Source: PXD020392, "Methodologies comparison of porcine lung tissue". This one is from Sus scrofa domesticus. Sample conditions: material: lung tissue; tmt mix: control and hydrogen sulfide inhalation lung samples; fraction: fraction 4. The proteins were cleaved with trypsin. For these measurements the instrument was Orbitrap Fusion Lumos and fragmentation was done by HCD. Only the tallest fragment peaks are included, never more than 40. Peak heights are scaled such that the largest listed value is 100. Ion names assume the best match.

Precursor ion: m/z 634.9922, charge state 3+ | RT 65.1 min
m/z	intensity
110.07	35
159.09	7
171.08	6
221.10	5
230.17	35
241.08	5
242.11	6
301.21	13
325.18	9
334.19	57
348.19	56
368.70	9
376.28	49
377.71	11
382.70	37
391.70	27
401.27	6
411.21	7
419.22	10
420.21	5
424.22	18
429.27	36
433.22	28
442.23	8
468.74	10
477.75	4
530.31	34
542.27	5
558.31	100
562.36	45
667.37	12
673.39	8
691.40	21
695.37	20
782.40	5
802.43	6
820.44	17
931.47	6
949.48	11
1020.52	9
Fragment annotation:
y1 376.28
y2 562.36
y3 691.40
y4 820.44
y5 949.48
y6 1020.52
b1 301.21
b2 429.27
b3 558.31
b4 695.37
b4 2+ 348.19
b5 782.40
b5 2+ 391.70
b6 2+ 442.23
b7 2+ 477.75
b8 2+ 542.27
y3-H2O 673.39
y4-H2O 802.43
y5-H2O 931.47
b5-H2O 2+ 382.70
b6-H2O 2+ 433.22
b7-H2O 2+ 468.74
a2 401.27
a3 530.31
a4 667.37
imm H 110.07
imm W 159.09
cleaved tag 230.17
Shortlist: {"[+229.1629]-AQEHSTAEEEWK[+229.1629]": "99%"}
Monoisotopic mass: 1901.9525 Da | Backbone bonds with an ion: 11 of 11 | Neutral mass: 1901.955 Da | Residues the ladder does not order: none